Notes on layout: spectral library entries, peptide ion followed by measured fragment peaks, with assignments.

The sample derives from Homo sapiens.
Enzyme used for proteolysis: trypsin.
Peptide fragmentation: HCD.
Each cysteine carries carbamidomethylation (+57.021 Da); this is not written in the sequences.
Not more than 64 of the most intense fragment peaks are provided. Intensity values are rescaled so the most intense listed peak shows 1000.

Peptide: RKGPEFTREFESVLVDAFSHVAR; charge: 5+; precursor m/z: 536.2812
(110.072,99) Imm-H
(120.081,406) Imm-F
(149.045,81)
(159.113,50) int SV-28
(175.119,222) y1
(185.165,385) int VL-28
(187.108,51) int SV
(199.181,197)
(213.159,144) int VL
(215.103,194) int VD
(225.097,78) int SH
(227.176,39)
(239.094,95)
(241.093,36)
(241.645,253) y4^2+
(246.156,212) y2
(281.051,259)
(285.161,186) y5^2+
(286.140,90) int VDA
(299.061,1000)
(328.186,118) int LVD
(341.218,54)
(344.973,40)
(345.224,315) y3
(358.696,181) y6^2+
(394.214,320) y7^2+
(415.035,257)
(416.886,38) b10^3+
(442.724,54) y8-18^2+
(451.726,337) y8^2+
(459.902,50) b11^3+
(482.283,368) y4
(482.910,153)
(483.236,38)
(488.911,239) b12^3+
(501.262,272) y9^2+
(503.108,51)
(551.296,180) b9^2+
(557.802,100) y10^2+
(569.315,717) y5
(618.299,177)
(625.327,39)
(657.301,36)
(689.345,297) b11^2+
(709.859,90)
(710.362,143)
(716.385,374) y6
(718.866,147)
(723.861,683) b12-18^2+
(724.359,684) b12-17^2+
(732.864,507) b12^2+
(759.894,41)
(768.399,325)
(768.901,344)
(773.391,93) b13-18^2+
(773.893,107) b13-17^2+
(782.400,375) b13^2+
(782.899,501) b13^2+ isotope
(787.420,138) y7
(824.939,49)
(838.936,239) b14^2+
(845.430,163)
(902.450,425) y8
(945.991,95) b16^2+
Match confidence: almost certain, 99%

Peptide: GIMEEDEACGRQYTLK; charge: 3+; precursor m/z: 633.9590
(102.055,22) Imm-E
(104.053,387) Imm-M
(129.102,97) y1-18
(130.086,72) y1-17
(136.076,28) Imm-Y
(143.118,1000) a2
(147.113,154) y1
(170.063,12)
(171.113,274) b2
(188.074,54)
(217.137,15)
(229.138,11)
(233.095,156) int ME-28
(241.081,19) int EE-18
(242.186,14) y2-18
(244.063,17)
(245.077,34) int ED
(257.131,74)
(259.092,19) int EE
(260.197,89) y2
(261.090,186) int ME
(302.153,50) b3
(316.112,13) int DEA
(356.108,28) int EED-18
(361.244,52) y3
(374.119,16) int EED
(390.132,30) int MEE
(431.195,13) b4
(433.248,18) y7^2+
(479.220,15)
(505.159,19) int MEED
(513.263,31) y8^2+
(524.307,17) y4
(548.782,78) y9^2+
(561.254,24)
(565.246,17)
(571.250,14)
(571.584,25)
(577.255,38) y14^3+
(604.298,29) y10-18^2+
(613.303,155) y10^2+
(627.953,31) precursor-18^3+
(661.255,16)
(670.816,193) y11^2+
(726.332,69) y12-18^2+
(735.337,443) y12^2+
(781.847,22)
(790.853,130) y13-18^2+
(799.858,555) y13^2+
(847.363,22)
(856.375,31) y14-18^2+
(856.875,39) y14-18^2+ isotope
(865.377,654) y14^2+
(957.439,11)
(1008.495,12) y8-17
(1025.517,34) y8
(1096.555,28) y9
(1210.483,11)
(1225.597,12) y10
(1323.569,13)
(1340.624,13) y11
(1452.596,17)
(1470.580,15)
(1583.637,14)
Match confidence: almost certain, 99%